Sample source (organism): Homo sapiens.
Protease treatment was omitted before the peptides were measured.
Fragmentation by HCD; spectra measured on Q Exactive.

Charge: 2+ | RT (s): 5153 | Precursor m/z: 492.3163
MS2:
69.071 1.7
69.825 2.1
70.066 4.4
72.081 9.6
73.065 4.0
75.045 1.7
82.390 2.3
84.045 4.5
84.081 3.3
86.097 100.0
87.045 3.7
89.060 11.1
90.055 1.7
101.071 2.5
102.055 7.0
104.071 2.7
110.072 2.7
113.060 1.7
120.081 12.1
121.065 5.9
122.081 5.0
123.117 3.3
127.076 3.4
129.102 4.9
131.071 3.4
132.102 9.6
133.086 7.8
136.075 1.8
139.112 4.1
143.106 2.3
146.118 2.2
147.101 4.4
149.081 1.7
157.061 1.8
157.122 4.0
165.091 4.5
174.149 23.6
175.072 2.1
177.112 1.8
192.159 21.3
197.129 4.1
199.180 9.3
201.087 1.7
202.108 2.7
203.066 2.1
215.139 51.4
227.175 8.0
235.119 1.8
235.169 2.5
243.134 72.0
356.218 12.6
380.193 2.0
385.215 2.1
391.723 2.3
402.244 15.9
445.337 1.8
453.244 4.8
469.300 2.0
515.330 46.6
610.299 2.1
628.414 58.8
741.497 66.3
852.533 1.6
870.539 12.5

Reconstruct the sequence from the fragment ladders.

Neutral precursor mass: 982.618 Da, from m/z 492.3163 at charge 2+.

y ladder, starting at 19.018 for water plus a proton, read from the C-terminus:
y1 132.102: +113.084 = L/I
y3 402.244: +270.142 = a gap, perhaps N + R
y4 515.330: +113.086 = L/I
y5 628.414: +113.084 = L/I
y6 741.497: +113.083 = L/I
y7 870.539: +129.042 = E
Whole peptide (MH+) minus the last y ion: 113.09 = L/I

b ladder (N-terminus first), start = proton (1.007):
b2 243.134: +242.127 = a gap, perhaps E + L/I, or K + N
b3 356.218: +113.084 = L/I
b4 469.300: +113.082 = L/I
b 852.533: +383.233 = residues not identified by this step
Whole peptide (MH+, less water) minus the last b ion: 113.08 = L/I

So far the sequence reads LELLL[270.142]L, with masses in place of the unread parts. L = Leu or Ile.

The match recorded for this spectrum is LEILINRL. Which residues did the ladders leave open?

270.142 = NR (calculated 270.144)
The peptide's calculated mass is 982.618 Da.

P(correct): 99%
Marked peaks:
- 86.10: imm L/I
- 243.13: b2
- 741.50: y6
- 628.41: y5
- 215.14: a2
- 515.33: y4
- 402.24: y3
- 356.22: b3
- 870.54: y7
- 132.10: y1
- 199.18: IL-CO internal
- 227.18: IL internal
- 102.06: imm E
- 84.05: imm E-H2O
- 385.22: y3-NH3
- 469.30: b4
- 852.53: b7